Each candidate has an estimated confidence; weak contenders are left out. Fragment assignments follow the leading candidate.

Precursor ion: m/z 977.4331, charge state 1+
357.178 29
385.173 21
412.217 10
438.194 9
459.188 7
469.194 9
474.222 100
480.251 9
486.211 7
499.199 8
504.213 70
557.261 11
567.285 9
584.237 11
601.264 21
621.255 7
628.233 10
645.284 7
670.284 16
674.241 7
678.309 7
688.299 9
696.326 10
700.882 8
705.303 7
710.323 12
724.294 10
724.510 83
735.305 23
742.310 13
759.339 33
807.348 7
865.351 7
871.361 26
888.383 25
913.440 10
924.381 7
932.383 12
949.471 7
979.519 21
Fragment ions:
- y5, 474.22
- y6, 621.26
- y7, 735.31
- b3, 357.18
- b4, 504.21
- b5, 601.26
- b6, 688.30
- b7, 759.34
- b8, 888.38
- y6-CH4SO, 557.26
- b4-H2O, 486.21
- b5-NH3, 584.24
- b6-H2O, 670.28
- b7-NH3, 742.31
- b8-NH3, 871.36
- parent-CH4SO, 913.44
- int(PSAE), 385.17
Call: LENM(+15.99)PSAEA, probability 99%
Modified residues: oxidation on M4
Molecular formula: C39H64N10O17S
Calculated monoisotopic mass: 976.4172 Da
Error: +8.9 ppm
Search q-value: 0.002
Protein: Dynactin subunit 4 (DCTN4, Q9UJW0)
Stretches of unproven order: L1-E2

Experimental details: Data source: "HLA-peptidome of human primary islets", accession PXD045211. Source species: Homo sapiens. Sample details: material: pancreatic islets; clinical group: non-diabetic donor; treatment: none (untreated); extract: HLA class I-bound peptides (W6/32 immunoprecipitation). The experiment did not involve protease digestion of the sample. The mass spectrometer was timsTOF SCP.